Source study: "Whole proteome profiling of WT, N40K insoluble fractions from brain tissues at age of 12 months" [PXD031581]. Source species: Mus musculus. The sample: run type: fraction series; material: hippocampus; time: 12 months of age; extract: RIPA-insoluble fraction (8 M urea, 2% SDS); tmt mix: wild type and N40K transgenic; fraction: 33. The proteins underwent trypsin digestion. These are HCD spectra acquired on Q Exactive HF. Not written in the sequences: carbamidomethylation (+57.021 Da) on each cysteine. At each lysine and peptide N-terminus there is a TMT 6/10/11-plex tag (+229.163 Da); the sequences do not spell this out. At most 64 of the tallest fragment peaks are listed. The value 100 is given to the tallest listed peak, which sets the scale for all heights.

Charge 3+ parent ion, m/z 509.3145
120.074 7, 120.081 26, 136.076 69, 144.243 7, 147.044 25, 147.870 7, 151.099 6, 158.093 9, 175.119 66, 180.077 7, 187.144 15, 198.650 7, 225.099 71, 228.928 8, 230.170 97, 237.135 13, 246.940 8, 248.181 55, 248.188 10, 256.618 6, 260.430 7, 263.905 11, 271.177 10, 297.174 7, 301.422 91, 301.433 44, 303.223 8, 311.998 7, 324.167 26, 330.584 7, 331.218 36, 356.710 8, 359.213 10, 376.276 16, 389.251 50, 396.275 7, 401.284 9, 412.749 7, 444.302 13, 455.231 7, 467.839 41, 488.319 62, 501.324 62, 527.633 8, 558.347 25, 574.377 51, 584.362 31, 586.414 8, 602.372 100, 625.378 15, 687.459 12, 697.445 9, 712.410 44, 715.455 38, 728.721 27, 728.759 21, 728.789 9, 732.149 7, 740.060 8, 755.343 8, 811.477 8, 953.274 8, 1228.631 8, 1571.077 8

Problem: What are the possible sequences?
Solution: TLGTLVSHVTLR (0.99)

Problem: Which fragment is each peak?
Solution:
602.372 b4
230.170 cleaved tag
175.119 y1
501.324 b3
488.319 y4
574.377 a4
389.251 y3
712.410 y6
715.455 b5
331.218 b1
584.362 b4-18
324.167 int VSH
625.378 y5
444.302 b2
687.459 a5
271.177 y2-17
158.093 y1-17
697.445 b5-18
303.223 a1
811.477 y7
356.710 y6^2+

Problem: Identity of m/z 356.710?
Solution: Peak m/z 356.710 -> y6^2+: the last 6 residues (SHVTLR), charge 2+.

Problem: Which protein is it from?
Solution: Stalled ribosome sensor GCN1 (Gcn1, E9PVA8), residues 915 to 926.

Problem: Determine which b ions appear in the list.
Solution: b1, b2, b3, b4 and b5.

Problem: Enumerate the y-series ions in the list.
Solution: y1, y3, y4, y5, y6 and y7.